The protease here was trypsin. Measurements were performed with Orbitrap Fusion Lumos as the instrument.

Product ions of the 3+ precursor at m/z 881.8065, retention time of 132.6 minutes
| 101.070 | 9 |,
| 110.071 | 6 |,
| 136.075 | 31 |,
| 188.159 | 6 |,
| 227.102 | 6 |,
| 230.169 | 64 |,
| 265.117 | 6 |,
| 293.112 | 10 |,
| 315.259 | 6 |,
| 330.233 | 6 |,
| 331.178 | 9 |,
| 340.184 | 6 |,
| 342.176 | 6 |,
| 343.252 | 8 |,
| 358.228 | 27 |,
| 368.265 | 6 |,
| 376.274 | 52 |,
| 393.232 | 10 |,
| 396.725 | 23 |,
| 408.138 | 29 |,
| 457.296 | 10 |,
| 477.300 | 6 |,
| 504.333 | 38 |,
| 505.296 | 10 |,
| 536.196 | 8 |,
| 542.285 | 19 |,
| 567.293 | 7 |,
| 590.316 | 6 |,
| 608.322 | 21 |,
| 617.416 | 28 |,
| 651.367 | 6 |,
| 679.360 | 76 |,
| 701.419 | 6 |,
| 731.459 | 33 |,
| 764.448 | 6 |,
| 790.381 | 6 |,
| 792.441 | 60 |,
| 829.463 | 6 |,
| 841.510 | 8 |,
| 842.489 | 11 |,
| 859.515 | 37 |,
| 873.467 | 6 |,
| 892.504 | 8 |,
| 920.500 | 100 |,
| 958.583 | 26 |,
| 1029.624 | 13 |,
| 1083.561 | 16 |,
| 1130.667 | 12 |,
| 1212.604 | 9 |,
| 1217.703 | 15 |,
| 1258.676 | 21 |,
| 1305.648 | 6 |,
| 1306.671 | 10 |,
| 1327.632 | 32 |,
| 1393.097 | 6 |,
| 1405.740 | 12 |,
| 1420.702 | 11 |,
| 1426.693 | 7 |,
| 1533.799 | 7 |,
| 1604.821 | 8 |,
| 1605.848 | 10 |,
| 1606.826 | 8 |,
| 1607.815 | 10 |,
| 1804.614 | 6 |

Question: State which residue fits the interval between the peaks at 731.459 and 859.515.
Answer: Measured gap 128.056 versus residue mass 128.059: a match to glutamine (Q).

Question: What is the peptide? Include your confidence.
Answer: [TMT6plex]-YAGSALQYEDVSTAVQNLQK[TMT6plex]
How sure: very high, 99%

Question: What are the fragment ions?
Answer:
376.274 → y1
504.333 → y2
617.416 → y3
731.459 → y4
859.515 → y5
958.583 → y6
1029.624 → y7
1130.667 → y8
1217.703 → y9
393.232 → b1
608.322 → b4
679.360 → b5
792.441 → b6
920.500 → b7
1083.561 → b8
1212.604 → b9
1327.632 → b10
1426.693 → b11
842.489 → y5-17
590.316 → b4-18
651.367 → a5
764.448 → a6
892.504 → a7
265.117 → int(YE-28)
293.112 → int(YE)
342.176 → int(VQN)
408.138 → int(YED)
536.196 → int(QYED)
101.070 → imm Q
136.075 → imm Y
230.169 → tag ion

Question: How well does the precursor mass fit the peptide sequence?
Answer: That is an error of +0.7 ppm, since the calculated m/z is 881.8059.

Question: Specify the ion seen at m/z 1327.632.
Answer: mz=1327.632; ion=b10; description=the first 10 residues (YAGSALQYED), charge 1+

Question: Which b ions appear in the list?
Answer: b1, b4, b5, b6, b7, b8, b9, b10 and b11.

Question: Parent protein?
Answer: Vesicle trafficking 1 (VTA1, A0ABI7WS36), residues 292 to 311.